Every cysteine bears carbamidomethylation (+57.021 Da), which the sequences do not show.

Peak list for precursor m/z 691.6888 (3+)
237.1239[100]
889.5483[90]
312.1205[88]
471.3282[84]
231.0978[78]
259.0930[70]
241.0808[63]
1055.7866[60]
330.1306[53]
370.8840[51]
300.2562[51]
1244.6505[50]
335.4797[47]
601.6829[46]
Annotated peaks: y4 (471.3282), y8 (889.5483), b2 +EE (259.0930), b3 +A (330.1306), b2-H2O (241.0808), b3-H2O (312.1205), a2 (231.0978)
Peptide: EEAITYGEQYGLTFPVKK
Probability: 0.60
Not ruled out: something unlisted (0.40)
Neutral mass: 2072.045 Da

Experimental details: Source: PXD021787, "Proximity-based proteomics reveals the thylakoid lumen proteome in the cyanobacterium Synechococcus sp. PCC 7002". Organisms in this study: Synechococcus sp. and Picosynechococcus sp. PCC 7002. The sample: strain: PCC 7002; material: cells; medium: A+ medium, 37 °C, continuous light; treatment: biotin-phenol 2.5 mM 30 min then H2O2 10 mM 1 min (APEX2 labelling); extract: streptavidin enrichment of biotinylated proteins, on-bead trypsin digest. Cleavage enzyme: trypsin. The mass spectrometer was Q Exactive HF-X. Note that fragments of known charge are reported as if singly charged.